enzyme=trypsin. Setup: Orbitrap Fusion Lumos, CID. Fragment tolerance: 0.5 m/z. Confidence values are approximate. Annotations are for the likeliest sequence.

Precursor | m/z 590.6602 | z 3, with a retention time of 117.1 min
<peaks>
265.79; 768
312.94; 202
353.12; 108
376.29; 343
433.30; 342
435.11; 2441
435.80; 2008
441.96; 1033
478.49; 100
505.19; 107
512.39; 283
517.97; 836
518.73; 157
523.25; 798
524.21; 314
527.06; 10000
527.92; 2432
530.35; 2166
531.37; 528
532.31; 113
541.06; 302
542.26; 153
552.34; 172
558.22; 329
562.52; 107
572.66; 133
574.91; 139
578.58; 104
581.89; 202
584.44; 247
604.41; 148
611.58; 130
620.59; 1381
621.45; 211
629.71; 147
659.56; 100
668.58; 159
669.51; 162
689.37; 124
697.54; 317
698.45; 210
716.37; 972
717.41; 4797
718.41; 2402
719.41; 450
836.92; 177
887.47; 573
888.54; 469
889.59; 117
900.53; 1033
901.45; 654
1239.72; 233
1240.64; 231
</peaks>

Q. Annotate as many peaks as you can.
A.
- y1 +K[TMT6plex], 376.29
- y2 +M[Oxidation], 523.25
- y3++ +T, 312.94
- y5++ +LQ, 433.30
- y7++ +TS, 527.06
- y8 +W, 1239.72
- y8++, 620.59
- y10++ +GP, 697.54
- b4, 717.41
- b6-H2O, 887.47
- y2 M+1, 524.21
- b4 M+1, 718.41

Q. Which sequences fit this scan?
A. [TMT6plex]-FGPWTSLQTM[Oxidation]K[TMT6plex]
Confidence in the match: 0.98

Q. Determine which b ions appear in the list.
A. b4.

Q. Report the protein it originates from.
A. S-methylmethionine--homocysteine S-methyltransferase BHMT2 (Bhmt2, Q91WS4), residues 210 to 220.

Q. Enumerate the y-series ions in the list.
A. y1, y2, y3, y5, y7, y8 and y10.

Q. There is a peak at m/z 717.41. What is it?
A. That peak, m/z 717.41, is b4: the first 4 residues (FGPW), charge 1+.